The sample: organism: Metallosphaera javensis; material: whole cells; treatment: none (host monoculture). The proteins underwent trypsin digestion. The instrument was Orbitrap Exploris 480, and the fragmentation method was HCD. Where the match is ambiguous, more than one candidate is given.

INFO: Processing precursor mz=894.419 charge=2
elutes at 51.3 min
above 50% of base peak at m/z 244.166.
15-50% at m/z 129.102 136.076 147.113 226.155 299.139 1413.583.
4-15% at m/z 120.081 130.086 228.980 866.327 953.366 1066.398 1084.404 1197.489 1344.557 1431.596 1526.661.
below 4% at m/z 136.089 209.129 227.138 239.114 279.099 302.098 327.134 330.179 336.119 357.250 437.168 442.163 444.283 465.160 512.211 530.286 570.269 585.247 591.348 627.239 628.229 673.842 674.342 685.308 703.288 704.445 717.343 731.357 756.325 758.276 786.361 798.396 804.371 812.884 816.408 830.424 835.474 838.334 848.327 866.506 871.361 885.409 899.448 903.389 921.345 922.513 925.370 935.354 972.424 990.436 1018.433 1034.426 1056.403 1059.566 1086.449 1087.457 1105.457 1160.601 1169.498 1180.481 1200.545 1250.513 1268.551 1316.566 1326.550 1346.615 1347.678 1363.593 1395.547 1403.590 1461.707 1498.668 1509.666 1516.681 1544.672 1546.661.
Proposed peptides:
  YYDGETHSMLFSIPK, probability 99%
Elemental formula: C82H118N18O25S
Explained intensity: 82%
Bonds covered: 13 of 14
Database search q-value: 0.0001
Observed mass: 1786.823 Da
Assigned peaks:
120.081 → F immonium
129.102 → y1-H2O
130.086 → y1-NH3
136.076 → Y immonium
147.113 → y1
226.155 → y2-H2O
227.138 → y2-NH3
239.114 → internal-TH
244.166 → y2
279.099 → internal-YD
299.139 → a2
302.098 → internal-DGE
327.134 → b2
336.119 → internal-YDG
357.250 → y3
442.163 → b3
444.283 → y4
465.160 → internal-YDGE
530.286 → y9²⁺
591.348 → y5
628.229 → b5
673.842 → y12²⁺
674.342 → y12²⁺ isotope
731.357 → y13²⁺
804.371 → y14-NH3²⁺
812.884 → y14²⁺
835.474 → y7
838.334 → a7
848.327 → b7-H2O
866.327 → b7
885.409 → p-H2O²⁺
922.513 → y8
925.370 → a8
935.354 → b8-H2O
953.366 → b8
1056.403 → a9
1059.566 → y9
1066.398 → b9-H2O
1084.404 → b9
1169.498 → a10
1197.489 → b10
1316.566 → a11
1326.550 → b11-H2O
1344.557 → b11
1403.590 → a12
1413.583 → b12-H2O
1431.596 → b12
1461.707 → y13
1516.681 → a13
1526.661 → b13-H2O
1544.672 → b13